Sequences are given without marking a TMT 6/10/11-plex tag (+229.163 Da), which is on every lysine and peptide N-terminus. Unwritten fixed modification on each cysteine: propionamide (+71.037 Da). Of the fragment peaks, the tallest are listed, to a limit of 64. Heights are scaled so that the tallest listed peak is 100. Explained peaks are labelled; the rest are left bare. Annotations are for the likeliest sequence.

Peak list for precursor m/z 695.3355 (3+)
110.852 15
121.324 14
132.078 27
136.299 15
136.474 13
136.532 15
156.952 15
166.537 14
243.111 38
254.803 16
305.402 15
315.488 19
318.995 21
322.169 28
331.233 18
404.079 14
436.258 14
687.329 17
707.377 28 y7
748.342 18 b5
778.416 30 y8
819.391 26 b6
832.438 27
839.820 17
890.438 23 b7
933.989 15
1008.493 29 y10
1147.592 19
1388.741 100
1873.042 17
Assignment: ESGCAAAGETEAAAATAFR
Conf.: strong, 90%
Other candidates: none in contention
Molecular formula: C83[13C]4H139N24[15N]O32S
Calculated mass: 2082.9843 Da
Precursor error: +0.2 ppm
Bond coverage: 6 of 18
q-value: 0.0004
Precursor neutral mass: 2082.985 Da
Residues whose order the peaks leave open: E1-A5, G8-E9, T10-E11, A13-R19

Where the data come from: The origin of the sample is Mus musculus. Sample details: material: brain myelin; mixed conditions: wild type and FA2H knockout at 6, 13 and 17 months. The protease used was trypsin. Spectra were acquired on LTQ Orbitrap Velos. Charge deconvolution was applied to those fragments whose charge was readable.